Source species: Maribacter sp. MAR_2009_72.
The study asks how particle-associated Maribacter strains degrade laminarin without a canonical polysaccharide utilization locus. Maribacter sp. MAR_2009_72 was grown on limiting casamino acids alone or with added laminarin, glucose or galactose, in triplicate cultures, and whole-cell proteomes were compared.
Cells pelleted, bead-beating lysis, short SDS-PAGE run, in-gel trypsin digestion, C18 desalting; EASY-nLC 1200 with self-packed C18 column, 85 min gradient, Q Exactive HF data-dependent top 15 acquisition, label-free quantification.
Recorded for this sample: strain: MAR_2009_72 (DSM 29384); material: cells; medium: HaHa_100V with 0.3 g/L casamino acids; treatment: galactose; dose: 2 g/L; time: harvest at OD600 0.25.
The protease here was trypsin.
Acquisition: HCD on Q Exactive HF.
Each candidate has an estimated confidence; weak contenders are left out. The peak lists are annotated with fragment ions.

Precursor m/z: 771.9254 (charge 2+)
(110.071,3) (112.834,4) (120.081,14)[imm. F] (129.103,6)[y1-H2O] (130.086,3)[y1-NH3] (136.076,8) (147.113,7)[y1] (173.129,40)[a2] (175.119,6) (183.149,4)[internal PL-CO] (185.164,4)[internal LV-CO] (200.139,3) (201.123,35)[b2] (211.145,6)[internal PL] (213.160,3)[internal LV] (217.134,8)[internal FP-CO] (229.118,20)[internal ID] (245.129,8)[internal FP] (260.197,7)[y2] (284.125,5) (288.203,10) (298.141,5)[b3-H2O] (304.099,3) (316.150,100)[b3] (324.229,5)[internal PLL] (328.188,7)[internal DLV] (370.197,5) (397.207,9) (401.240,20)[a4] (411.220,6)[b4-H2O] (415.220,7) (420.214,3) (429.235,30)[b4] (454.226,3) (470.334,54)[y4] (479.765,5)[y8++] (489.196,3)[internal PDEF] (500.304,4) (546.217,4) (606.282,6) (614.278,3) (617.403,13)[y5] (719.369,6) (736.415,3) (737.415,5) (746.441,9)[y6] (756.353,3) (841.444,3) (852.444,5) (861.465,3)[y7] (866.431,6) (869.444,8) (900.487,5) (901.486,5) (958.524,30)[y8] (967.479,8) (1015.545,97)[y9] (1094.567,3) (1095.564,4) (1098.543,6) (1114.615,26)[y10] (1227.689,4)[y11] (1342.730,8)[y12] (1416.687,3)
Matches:
1) SIDLVGPDEFPLLK	0.99
Molecular formula: C72H115N15O22
Calculated monoisotopic mass: 1541.8341 Da
Share of listed intensity explained: 78%
Order not shown by the fragments: S1-I2, P11-L12